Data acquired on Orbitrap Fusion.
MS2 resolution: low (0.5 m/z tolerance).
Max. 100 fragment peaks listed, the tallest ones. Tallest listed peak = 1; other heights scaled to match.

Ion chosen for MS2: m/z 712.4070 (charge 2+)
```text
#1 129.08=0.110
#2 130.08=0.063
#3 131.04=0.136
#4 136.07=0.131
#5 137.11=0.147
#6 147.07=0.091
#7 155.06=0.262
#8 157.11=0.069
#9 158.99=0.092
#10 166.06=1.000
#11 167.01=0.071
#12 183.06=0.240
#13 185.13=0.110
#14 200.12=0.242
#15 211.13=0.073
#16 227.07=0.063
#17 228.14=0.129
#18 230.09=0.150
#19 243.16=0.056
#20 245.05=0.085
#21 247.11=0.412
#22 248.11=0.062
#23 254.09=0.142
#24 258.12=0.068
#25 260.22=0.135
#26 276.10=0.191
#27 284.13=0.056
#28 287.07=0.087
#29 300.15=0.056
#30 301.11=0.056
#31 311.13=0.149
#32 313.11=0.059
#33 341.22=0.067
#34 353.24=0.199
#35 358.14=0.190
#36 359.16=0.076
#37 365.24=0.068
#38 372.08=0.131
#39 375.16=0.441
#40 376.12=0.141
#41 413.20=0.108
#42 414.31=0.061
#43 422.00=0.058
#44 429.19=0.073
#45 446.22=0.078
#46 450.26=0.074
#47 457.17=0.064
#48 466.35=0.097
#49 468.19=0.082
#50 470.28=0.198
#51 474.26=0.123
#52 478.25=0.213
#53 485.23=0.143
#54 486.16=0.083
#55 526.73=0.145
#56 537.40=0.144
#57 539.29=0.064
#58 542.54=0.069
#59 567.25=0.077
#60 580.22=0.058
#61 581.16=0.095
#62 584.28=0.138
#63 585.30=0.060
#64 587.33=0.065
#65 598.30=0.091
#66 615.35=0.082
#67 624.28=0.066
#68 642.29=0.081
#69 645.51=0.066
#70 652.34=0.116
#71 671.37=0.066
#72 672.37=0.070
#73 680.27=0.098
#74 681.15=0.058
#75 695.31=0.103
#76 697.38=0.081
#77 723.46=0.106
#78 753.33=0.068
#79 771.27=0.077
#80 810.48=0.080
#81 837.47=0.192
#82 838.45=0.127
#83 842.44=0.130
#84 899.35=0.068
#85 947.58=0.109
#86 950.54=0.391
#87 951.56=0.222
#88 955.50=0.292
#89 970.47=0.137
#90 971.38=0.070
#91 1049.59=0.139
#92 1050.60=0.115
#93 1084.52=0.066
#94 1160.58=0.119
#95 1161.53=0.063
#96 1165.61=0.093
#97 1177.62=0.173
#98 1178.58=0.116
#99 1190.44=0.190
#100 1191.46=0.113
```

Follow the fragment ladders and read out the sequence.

Neutral mass 1422.799 Da (precursor m/z 712.4070, 2+).

Start at 19.018 (water plus a proton) and follow the y series from the C-terminus:
y ion 155.06: +136.04 = a stretch that the mass alone does not identify
y ion 254.09: +99.03 = V
y ion 353.24: +99.15 = V
y ion 466.35: +113.11 = L/I
y ion 537.40: +71.05 = A
y ion 652.34: +114.94 = D
y ion 723.46: +71.12 = A
y ion 837.47: +114.01 = N
y ion 950.54: +113.07 = L/I
y ion 1049.59: +99.05 = V
y ion 1177.62: +128.03 = K/Q
Whole peptide (MH+) minus the last y ion: 246.19 = a gap that could be D + M, or F + V, or M(+15.99) + V

Here is the b series, read from the N-terminus and starting from a proton (1.007):
b2 247.11: +246.10 = a gap that could be D + M, or F + V, or M(+15.99) + V
b3 375.16: +128.05 = K/Q
b4 474.26: +99.10 = V
b5 587.33: +113.07 = L/I

Sequence with mass gaps: (246.10 Da)(K/Q)VLNADALVV(136.04 Da). Read L as L or I.

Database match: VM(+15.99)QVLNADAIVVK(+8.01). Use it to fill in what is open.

Gap 246.10 -> VM(+15.99) (246.104)
Gap 136.04 -> K(+8.01) (136.109)
Calculated mass 1422.800 Da; observed 1422.799 Da.

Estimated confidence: high
Fragment ions: 375.16 (b3), 247.11 (b2), 950.54 (y9), 155.06 (y1), 951.56 (y9 13C), 353.24 (y3), 837.47 (y8), 358.14 (b3-NH3), 1177.62 (y11), 137.11 (y1-H2O), 537.40 (y5), 254.09 (y2), 376.12 (b3 13C), 1049.59 (y10), 838.45 (y8 13C), 474.26 (b4), 652.34 (y6), 1178.58 (y11 13C), 1050.60 (y10 13C), 723.46 (y7), 466.35 (y4), 446.22 (a4), 587.33 (b5), 457.17 (b4-NH3)